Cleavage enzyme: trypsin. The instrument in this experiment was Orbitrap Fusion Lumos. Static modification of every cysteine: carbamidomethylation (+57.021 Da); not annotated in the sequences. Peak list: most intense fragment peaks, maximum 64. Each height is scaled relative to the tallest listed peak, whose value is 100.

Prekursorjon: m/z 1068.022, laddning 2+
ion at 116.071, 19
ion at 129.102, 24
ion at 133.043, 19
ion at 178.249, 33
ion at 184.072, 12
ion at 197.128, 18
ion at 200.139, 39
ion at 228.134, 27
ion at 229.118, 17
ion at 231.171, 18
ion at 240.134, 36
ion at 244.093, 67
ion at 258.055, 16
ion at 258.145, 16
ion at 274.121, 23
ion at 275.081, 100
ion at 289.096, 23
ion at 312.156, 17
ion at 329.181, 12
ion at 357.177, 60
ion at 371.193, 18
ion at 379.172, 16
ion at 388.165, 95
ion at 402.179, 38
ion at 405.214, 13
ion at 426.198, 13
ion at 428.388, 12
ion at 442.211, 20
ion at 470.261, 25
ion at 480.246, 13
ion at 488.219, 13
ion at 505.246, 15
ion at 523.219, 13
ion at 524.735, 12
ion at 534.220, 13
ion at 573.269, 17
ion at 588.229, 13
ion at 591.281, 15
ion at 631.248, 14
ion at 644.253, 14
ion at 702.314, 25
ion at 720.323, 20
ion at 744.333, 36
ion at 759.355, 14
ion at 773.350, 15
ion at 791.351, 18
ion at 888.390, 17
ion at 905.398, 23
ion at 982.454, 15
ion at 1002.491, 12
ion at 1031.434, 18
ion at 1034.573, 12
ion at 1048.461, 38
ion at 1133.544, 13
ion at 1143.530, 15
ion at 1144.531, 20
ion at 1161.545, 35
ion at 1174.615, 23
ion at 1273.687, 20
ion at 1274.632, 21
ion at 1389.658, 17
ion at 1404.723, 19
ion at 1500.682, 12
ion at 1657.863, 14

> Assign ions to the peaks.
y2 +LV: 231.171
y4 +CN: 505.246
b2 +EK: 258.145
b3 +F: 405.214
b5 +DA: 591.281
b6 +E: 720.323
b7 +A: 791.351
b8 +N: 905.398
b9 +E[+14.0157]: 1048.461
b9^2+: 524.735
b10 +I: 1161.545
b11 +I: 1274.632
b12 +D: 1389.658
b13^2+ +Q: 759.355
y4-NH3: 488.219
b2-H2O: 240.134
b5-H2O: 573.269
b6-H2O: 702.314
b7-H2O: 773.350
b9-NH3: 1031.434
b10-H2O: 1143.530
b13-NH3: 1500.682
a10: 1133.544
IDQ internal: 357.177
NE[+14.0157]I internal: 371.193
ICN internal: 388.165
QIC internal: 402.179
IIDQ internal: 470.261
Imm-C(cam): 133.043
b10-H2O iso1: 1144.531

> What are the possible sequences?
EKFDAEANE[+14.0157]IIDQICNLV
Assignment confidence: fairly confident, 90%
Other contenders: none found